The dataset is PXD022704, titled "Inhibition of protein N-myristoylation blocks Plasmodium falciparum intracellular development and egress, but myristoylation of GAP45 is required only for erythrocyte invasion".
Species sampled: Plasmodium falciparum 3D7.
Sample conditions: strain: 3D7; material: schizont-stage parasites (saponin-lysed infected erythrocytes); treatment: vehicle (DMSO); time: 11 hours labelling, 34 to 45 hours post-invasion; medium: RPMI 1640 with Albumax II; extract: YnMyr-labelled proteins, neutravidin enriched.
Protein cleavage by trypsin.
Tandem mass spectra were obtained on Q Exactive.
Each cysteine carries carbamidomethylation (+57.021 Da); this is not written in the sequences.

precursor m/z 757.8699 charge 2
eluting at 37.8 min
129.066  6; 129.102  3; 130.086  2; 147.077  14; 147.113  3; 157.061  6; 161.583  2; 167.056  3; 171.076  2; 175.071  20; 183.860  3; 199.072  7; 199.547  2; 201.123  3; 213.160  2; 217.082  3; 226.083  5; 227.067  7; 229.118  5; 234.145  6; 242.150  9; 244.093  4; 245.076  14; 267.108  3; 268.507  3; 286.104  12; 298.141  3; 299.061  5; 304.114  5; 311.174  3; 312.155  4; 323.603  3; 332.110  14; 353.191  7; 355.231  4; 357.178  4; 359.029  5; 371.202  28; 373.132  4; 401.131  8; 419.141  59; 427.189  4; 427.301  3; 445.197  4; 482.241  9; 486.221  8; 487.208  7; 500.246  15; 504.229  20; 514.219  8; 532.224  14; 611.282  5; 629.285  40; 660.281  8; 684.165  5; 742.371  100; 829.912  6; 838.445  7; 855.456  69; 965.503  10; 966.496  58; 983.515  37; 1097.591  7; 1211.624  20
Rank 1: SSEDIQILEEHSK - firm
Molecular formula: C63H103N17O26
Bonds covered: 11 of 12
Source protein: Apical merozoite protein (PF3D7_0419700, Q8I1P1)
Residues: 160-172
Organism: Plasmodium falciparum
Residues the ladder does not order: none
Annotation: 147.11 y1 | 234.15 y2 | 371.20 y3 | 500.25 y4 | 629.29 y5 | 742.37 y6 | 855.46 y7 | 983.52 y8 | 1211.62 y10 | 175.07 b2 | 304.11 b3 | 419.14 b4 | 532.22 b5 | 660.28 b6 | 129.10 y1-H2O | 130.09 y1-NH3 | 353.19 y3-H2O | 611.28 y5-H2O | 965.50 y8-H2O | 966.50 y8-NH3 | 157.06 b2-H2O | 286.10 b3-H2O | 401.13 b4-H2O | 514.22 b5-H2O | 147.08 a2 | 504.23 a5 | 199.07 int SE-H2O | 201.12 int DI-CO | 217.08 int SE | 227.07 int ED-H2O | 229.12 int DI | 242.15 int IQ | 245.08 int ED | 267.11 int EH | 332.11 int SED | 355.23 int IQI | 357.18 int DIQ | 486.22 int EDIQ